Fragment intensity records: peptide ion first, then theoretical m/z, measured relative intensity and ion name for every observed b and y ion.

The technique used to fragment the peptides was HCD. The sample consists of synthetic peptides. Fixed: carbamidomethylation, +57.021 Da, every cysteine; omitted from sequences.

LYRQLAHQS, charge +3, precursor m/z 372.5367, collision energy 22
106.050	2	y1
217.132	1	b3++
234.108	5	y2
277.155	1	b2
278.148	1	y5++
281.161	2	b4++
337.703	1	b5++
371.167	3	y3
420.228	22	y7++
433.256	1	b3
441.751	5	b7++
442.204	8	y4
501.759	100	y8++
505.780	2	b8++
555.289	2	y5
561.314	4	b4
674.398	1	b5
683.347	1	y6
745.436	3	b6
882.494	1	b7

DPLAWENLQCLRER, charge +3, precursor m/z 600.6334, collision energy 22
213.087	8	b2
326.171	22	b3
367.192	1	y5++
397.208	26	b4
431.222	1	y6++
487.764	1	y7++
544.785	5	y8++
583.287	5	b5
609.306	23	y9++
702.346	100	y10++
712.330	2	b6
737.865	81	y11++
794.407	26	y12++
939.457	1	b8

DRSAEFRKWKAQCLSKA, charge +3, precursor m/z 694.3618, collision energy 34
218.150	100	y2
272.135	20	b2
305.182	49	y3
431.712	17	b7++
453.247	16	y8++
559.247	83	b5
578.297	36	y5
588.799	20	b9++
652.847	17	b10++
688.365	75	b11++
752.394	40	b12++
761.919	26	y12++
888.952	43	b14++
932.468	52	b15++

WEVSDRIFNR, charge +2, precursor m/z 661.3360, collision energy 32
175.119	58	y1
289.162	6	y2
316.129	50	b2
353.211	100	y5++
410.725	3	y6++
415.198	7	b3
436.230	9	y3
454.241	6	y7++
503.775	95	y8++
549.314	13	y4
568.296	6	y9++
617.257	3	b5
705.415	9	y5
773.358	10	b6
1006.543	4	y8
1033.510	6	b8
1147.553	23	b9

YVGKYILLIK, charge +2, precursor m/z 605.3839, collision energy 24
147.113	24	y1
260.197	16	y2
263.139	34	b2
320.160	5	b3
373.281	6	y3
419.247	2	b7++
445.807	2	y7++
448.255	5	b4
474.318	61	y8++
475.789	5	b8++
486.365	5	y4
523.852	29	y9++
599.449	9	y5
611.319	3	b5
724.403	5	b6
762.512	37	y6
837.487	10	b7
890.607	6	y7
947.629	100	y8
950.571	27	b8
1046.697	4	y9
1063.655	18	b9

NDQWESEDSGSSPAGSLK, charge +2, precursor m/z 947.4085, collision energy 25
147.113	7	y1
230.077	12	b2
260.197	6	y2
347.229	6	y3
358.136	66	b3
404.250	16	y4
475.287	1	y5
544.215	43	b4
572.340	53	y6
659.372	23	y7
673.258	32	b5
746.404	10	y8
760.290	10	b6
768.844	8	y15++
803.426	30	y9
832.874	13	y16++
889.332	5	b7
890.458	35	y10
1004.359	7	b8
1005.485	50	y11
1091.391	2	b9
1134.527	33	y12
1221.559	100	y13
1235.445	5	b11
1322.477	3	b12
1350.602	77	y14
1536.681	46	y15
1634.620	2	b16

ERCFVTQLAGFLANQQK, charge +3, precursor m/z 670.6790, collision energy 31
147.113	44	y1
397.187	18	b6++
461.216	17	b7++
517.273	31	y4
517.758	35	b8++
553.277	26	b9++
588.310	67	y5
692.318	33	b5
701.394	46	y6
793.366	32	b6
905.484	100	y8
921.425	59	b7
976.521	48	y9
1162.567	29	b10

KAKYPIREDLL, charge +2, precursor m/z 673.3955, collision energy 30
132.102	2	y1
200.139	20	b2
245.186	2	y2
328.234	14	b3
428.250	4	y7++
491.298	11	b4
493.793	1	b8++
509.782	2	y8++
551.306	19	b9++
573.830	15	y9++
607.848	14	b10++
609.348	4	y10++
645.357	4	y5
701.434	1	b6
758.441	3	y6
855.493	100	y7
1018.557	45	y8
1101.605	2	b9
1146.652	21	y9
1217.689	21	y10

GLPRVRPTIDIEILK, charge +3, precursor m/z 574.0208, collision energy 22
147.113	44	y1
171.113	3	b2
187.144	2	y3++
260.197	19	y2
340.222	7	b6++
373.281	13	y3
521.313	3	y9++
553.327	42	b10++
609.870	5	b11++
615.408	14	y5
674.391	61	b12++
730.435	3	y6
730.933	76	b13++
787.475	100	b14++
1041.619	3	y9

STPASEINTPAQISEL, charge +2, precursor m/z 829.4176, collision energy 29
132.102	18	y1
189.087	54	b2
261.145	27	y2
286.140	12	b3
348.177	45	y3
357.177	26	b4
444.209	9	b5
573.251	17	b6
589.319	10	y5
686.336	21	b7
757.409	100	y7
800.378	11	b8
858.457	27	y8
901.426	47	b9
972.500	9	y9
1069.516	13	b11
1197.575	28	b12

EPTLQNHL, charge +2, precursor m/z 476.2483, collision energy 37
132.102	2	y1
227.103	2	b2
269.161	100	y2
312.677	4	y5++
383.204	47	y3
411.727	3	y7++
511.262	31	y4
624.346	31	y5
725.394	29	y6

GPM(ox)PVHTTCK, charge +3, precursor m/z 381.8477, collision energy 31
147.113	39	y1
154.075	4	y2++
155.081	54	b2
302.117	14	b3
307.143	61	y2
323.652	58	y5++
373.187	20	y6++
408.191	42	y3
421.713	96	y7++
495.231	41	y8++
498.238	16	b5
509.239	90	y4
646.298	100	y5
745.366	26	y6
842.419	22	y7

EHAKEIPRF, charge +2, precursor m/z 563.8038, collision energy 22
267.109	90	b2
338.146	22	b3
419.240	34	y3
481.264	34	b8++
499.283	43	y8++
661.367	48	y5
789.462	63	y6
860.499	100	y7

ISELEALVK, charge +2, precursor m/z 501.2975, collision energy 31
147.113	8	y1
201.123	24	b2
246.181	8	y2
330.166	6	b3
359.265	8	y3
430.302	13	y4
444.755	1	y8++
559.345	13	y5
643.330	11	b6
672.429	24	y6
801.472	41	y7
888.504	100	y8